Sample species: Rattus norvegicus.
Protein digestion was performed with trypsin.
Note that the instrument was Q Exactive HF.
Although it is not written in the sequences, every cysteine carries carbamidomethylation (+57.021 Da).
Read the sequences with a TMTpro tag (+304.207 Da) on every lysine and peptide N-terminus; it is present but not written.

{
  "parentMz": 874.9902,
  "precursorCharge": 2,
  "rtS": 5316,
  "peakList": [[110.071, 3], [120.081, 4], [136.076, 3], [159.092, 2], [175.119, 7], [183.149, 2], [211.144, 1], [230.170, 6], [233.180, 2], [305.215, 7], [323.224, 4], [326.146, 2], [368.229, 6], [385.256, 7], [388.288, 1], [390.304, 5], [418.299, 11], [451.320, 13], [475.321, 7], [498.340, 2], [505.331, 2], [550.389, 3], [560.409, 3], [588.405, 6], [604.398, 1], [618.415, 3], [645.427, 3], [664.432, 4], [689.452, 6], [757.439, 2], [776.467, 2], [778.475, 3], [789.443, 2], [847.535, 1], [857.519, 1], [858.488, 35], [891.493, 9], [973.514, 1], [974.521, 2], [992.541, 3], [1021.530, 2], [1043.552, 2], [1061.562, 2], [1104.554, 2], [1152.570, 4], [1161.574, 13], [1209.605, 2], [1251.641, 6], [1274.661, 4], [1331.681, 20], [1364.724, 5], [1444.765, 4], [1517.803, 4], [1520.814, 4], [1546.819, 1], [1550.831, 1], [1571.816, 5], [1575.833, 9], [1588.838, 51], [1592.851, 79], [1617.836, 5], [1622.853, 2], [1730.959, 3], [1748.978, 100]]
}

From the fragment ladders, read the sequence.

Since the precursor at m/z 874.9902 has charge 2+, its neutral mass is 1747.966 Da.

For the y series, read from the C-terminus and start from water plus a proton (19.018):
y1 175.119: +156.101 = R
y3 385.256: +210.137 = possibly L/I + P
y4 498.340: +113.084 = L/I
y6 757.439: +259.099 = possibly C(+57.02) + V, or M + Q
y7 858.488: +101.049 = T
y8 973.514: +115.026 = D
y9 1104.554: +131.040 = M
y10 1161.574: +57.020 = G
y11 1274.661: +113.087 = L/I
y12 1331.681: +57.020 = G
Remaining mass between the last y ion and MH+: 417.29 = L/I with the terminal +304.21

From a start of one proton (1.007), the b ions read from the N-terminal end:
b1 418.299: +417.292 = L/I with the terminal +304.21
b2 475.321: +57.022 = G
b3 588.405: +113.084 = L/I
b4 645.427: +57.022 = G
b5 776.467: +131.040 = M
b6 891.493: +115.026 = D
b7 992.541: +101.048 = T
b8 1152.570: +160.029 = C(+57.02)
b9 1251.641: +99.071 = V
b10 1364.724: +113.083 = L/I
From: last b ion; to: whole peptide (MH+ - H2O); difference: 366.24 = a gap, left open

So far the sequence reads LGLGMDTCVL[210.137]R, with masses in place of the unread parts. Any L could be I.

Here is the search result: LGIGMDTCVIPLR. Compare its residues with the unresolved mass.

PL weighs 210.137, for the gap of 210.137.
Whole peptide: calculated 1747.965 Da, measured 1747.966.

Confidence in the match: very high, 99%
Annotation: 175.119 y1; 305.215 tag ion; 368.229 y3-17; 385.256 y3; 390.304 a1; 418.299 b1; 475.321 b2; 498.340 y4; 560.409 a3; 588.405 b3; 645.427 b4; 757.439 y6; 776.467 b5; 858.488 y7; 891.493 b6; 973.514 y8; 992.541 b7; 1104.554 y9; 1152.570 b8; 1161.574 y10; 1251.641 b9; 1274.661 y11; 1331.681 y12; 1364.724 b10; 1748.978 precursor